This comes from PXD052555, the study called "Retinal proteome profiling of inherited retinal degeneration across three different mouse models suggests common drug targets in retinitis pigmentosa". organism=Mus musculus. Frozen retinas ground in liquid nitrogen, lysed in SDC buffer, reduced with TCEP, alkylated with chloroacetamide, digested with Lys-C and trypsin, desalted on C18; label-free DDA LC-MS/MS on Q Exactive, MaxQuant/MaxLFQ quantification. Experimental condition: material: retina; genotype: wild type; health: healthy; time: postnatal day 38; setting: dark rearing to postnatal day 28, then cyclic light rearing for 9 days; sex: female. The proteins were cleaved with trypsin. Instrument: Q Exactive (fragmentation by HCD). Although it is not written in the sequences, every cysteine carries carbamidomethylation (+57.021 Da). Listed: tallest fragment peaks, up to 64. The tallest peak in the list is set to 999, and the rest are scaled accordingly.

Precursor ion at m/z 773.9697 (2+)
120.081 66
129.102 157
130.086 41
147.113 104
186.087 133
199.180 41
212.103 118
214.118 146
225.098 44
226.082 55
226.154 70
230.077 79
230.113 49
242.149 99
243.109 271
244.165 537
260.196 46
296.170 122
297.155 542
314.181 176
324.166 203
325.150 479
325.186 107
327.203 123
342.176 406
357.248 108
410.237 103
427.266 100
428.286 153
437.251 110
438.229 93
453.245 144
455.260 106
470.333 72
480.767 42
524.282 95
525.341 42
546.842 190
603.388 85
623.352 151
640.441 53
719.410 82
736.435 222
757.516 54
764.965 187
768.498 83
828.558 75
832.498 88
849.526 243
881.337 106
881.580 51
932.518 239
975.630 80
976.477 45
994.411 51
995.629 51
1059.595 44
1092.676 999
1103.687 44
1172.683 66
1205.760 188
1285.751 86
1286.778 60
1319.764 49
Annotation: 147.113: y1 | 244.165: y2 | 357.248: y3 | 470.333: y4 | 640.441: y6 | 768.498: y7 | 881.580: y8 | 995.629: y9 | 1092.676: y10 | 546.842: y10++ | 1205.760: y11 | 603.388: y11++ | 186.087: b2 | 243.109: b3 | 342.176: b4 | 455.260: b5 | 129.102: y1-H2O | 130.086: y1-NH3 | 226.154: y2-H2O | 225.098: b3-H2O | 226.082: b3-NH3 | 324.166: b4-H2O | 325.150: b4-NH3 | 437.251: b5-H2O | 1059.595: b11-H2O | 1172.683: b12-H2O | 1285.751: b13-H2O | 314.181: a4 | 427.266: a5 | 764.965: prec-H2O++ | 212.103: int PN | 214.118: int GGV | 242.149: int IQ | 325.186: int LPN | 327.203: int GGVL | 453.245: int PNIQ | 524.282: int PNIQA | 623.352: int PNIQAV
Possible identities:
* QGGVLPNIQAVLLPK 99%
Modifications: none
Elemental formula: C71H123N19O19
Monoisotopic mass: 1545.9243 Da
Cleavages seen: 12 of 14
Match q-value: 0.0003
Observed mass: 1545.925 Da
Order taken from the database: Q1-G2, A10-V11